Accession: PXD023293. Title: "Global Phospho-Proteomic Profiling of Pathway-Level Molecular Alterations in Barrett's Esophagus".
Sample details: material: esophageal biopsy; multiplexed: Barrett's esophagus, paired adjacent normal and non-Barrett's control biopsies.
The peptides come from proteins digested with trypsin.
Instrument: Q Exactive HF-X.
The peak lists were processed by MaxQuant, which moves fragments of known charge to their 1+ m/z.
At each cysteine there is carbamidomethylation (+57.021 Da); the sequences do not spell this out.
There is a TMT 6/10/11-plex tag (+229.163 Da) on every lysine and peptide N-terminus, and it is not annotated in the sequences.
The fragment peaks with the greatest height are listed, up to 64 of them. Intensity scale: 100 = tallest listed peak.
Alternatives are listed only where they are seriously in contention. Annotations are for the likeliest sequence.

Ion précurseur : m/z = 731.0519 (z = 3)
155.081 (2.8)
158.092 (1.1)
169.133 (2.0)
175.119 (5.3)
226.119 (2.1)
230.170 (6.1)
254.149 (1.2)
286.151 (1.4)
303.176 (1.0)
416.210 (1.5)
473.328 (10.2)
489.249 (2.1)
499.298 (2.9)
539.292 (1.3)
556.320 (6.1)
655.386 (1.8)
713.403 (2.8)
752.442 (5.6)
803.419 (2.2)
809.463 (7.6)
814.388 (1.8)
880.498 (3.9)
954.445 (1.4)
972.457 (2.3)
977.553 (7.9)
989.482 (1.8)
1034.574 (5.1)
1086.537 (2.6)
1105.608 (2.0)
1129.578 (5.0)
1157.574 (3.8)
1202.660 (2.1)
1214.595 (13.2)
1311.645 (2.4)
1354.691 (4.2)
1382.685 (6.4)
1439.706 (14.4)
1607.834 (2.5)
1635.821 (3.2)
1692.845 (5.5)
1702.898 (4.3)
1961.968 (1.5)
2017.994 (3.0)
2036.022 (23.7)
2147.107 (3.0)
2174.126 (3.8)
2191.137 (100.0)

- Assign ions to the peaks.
  internal-GP (155.081), y1-NH3 (158.092), y1 (175.119), internal-GPA (226.119), tag ion (230.170), internal-GPV (254.149), y3-NH3 (286.151), y3 (303.176), b6^2 (416.210), b3 (489.249), y5 (499.298), y6-NH3 (539.292), y6 (556.320), y7 (655.386), y8 (752.442), y9 (809.463), b6-NH3 (814.388), y10 (880.498), b8-NH3 (972.457), y11 (977.553), b8 (989.482), y12 (1034.574), b9 (1086.537), y13 (1105.608), a10 (1129.578), b10 (1157.574), y14 (1202.660), b11 (1214.595), b12 (1311.645), a13 (1354.691), b13 (1382.685), b14 (1439.706), a16 (1607.834), b16 (1635.821), b17 (1692.845), y19 (1702.898), parent (2191.137)

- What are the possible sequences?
  SGDRGETGPAGPAGPVGPVGAR [high]

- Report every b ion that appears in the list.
  b3, b6, b8, b9, b10, b11, b12, b13, b14, b16 and b17.

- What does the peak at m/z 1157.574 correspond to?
  m/z 1157.574, ion b10, the first 10 residues (SGDRGETGPA), charge 1+.

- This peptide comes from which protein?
  Collagen alpha-1(I) chain (COL1A1, P02452), residues 1063 to 1084.